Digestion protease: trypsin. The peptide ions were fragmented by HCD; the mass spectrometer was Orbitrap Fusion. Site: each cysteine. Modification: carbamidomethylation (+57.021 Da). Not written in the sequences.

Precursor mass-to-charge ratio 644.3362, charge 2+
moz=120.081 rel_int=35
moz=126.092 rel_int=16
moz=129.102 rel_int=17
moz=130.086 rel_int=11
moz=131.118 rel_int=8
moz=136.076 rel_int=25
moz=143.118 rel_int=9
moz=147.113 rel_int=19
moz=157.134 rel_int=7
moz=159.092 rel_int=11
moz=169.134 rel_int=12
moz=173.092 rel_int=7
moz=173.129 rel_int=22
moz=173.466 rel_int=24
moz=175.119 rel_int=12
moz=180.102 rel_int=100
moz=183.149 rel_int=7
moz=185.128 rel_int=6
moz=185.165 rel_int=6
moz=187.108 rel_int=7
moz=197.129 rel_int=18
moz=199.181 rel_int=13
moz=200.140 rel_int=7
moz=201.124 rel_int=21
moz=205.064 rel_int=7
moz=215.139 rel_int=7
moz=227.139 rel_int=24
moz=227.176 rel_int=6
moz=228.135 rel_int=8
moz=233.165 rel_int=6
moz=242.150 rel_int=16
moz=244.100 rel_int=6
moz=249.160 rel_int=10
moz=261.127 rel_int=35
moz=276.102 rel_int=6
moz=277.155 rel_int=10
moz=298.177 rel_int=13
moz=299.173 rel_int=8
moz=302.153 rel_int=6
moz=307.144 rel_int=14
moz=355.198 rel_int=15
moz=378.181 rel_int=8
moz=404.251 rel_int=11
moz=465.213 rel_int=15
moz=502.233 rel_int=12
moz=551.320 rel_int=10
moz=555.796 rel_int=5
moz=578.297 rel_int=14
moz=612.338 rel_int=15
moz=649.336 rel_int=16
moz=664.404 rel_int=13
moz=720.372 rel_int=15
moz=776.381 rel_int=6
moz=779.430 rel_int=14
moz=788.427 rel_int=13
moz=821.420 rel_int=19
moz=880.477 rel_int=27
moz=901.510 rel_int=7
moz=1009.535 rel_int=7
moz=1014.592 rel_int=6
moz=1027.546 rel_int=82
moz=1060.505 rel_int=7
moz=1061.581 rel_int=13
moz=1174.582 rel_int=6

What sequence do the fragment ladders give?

The precursor's neutral mass is 1286.658 Da, given m/z 644.3362 and charge 2+.

From a start of water plus a proton (19.018), the y ions read from the C-terminal end:
y1 147.113: +128.095 = K
y? 404.251: +257.138 = a mass that would fit E + K, or R + T
y? 551.320: +147.069 = F
y? 664.404: +113.084 = L/I
y? 779.430: +115.026 = D
y? 880.477: +101.047 = T
y? 1027.546: +147.069 = F
y? 1174.582: +147.036 = M(+15.99)
Step from the last y ion to MH+: 113.08 = L/I

Putting the steps together: LM[Oxidation]FTDLF<gap 257.138>K. This is not a full sequence. L stands for leucine or isoleucine, which have the same mass.

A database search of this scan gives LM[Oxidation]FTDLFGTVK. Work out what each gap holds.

Gap 257.138 -> GTV (257.138)
Its calculated mass is 1286.658 Da, and the precursor gives 1286.658.

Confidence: 0.99
Annotation: {"immonium F": 120.081, "y1-H2O": 129.102, "y1-NH3": 130.086, "y1": 147.113, "b2-CH4SO": 197.129, "b2": 261.127, "y4": 404.251, "y5": 551.320, "prec-CH4SO++": 612.338, "y6": 664.404, "y7": 779.430, "y8": 880.477, "y9-H2O": 1009.535, "y9": 1027.546, "y10": 1174.582}